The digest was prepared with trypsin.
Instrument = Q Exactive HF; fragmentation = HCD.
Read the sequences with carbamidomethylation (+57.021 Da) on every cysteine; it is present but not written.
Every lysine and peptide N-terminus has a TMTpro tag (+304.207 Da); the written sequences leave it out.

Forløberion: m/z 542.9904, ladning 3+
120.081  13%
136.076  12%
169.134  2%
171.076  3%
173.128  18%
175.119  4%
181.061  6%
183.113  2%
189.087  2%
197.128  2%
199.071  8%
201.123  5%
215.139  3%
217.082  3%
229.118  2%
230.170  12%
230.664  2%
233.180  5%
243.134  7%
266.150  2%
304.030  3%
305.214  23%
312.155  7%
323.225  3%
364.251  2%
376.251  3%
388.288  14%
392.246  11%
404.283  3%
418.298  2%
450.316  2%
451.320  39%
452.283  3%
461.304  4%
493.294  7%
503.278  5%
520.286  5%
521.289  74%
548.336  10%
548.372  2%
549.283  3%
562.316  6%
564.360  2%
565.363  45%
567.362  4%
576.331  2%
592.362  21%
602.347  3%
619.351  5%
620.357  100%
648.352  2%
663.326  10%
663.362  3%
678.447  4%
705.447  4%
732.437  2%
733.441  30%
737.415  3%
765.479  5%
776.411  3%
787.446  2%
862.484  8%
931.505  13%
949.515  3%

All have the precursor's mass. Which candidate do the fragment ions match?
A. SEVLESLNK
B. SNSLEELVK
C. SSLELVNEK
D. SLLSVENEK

Answer: A
Matched b and y ion counts: 10 for A, 2 for B, 3 for C and 3 for D.

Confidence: confident, 99%
Assigned peaks: 173.128 [SL-CO internal] | 183.113 [SL-H2O internal] | 189.087 [ES-CO internal] | 199.071 [ES-H2O internal] | 201.123 [SL internal] | 215.139 [LE-CO internal] | 217.082 [ES internal] | 229.118 [EV internal] | 243.134 [LE internal] | 305.214 [tag ion] | 364.251 [a1] | 392.246 [b1] | 451.320 [y1] | 493.294 [a2] | 503.278 [b2-H2O] | 521.289 [b2] | 548.336 [y2-NH3] | 565.363 [y2] | 592.362 [a3] | 602.347 [b3-H2O] | 620.357 [b3] | 678.447 [y3] | 705.447 [a4] | 733.441 [b4] | 765.479 [y4] | 862.484 [b5] | 931.505 [b6-H2O] | 949.515 [b6]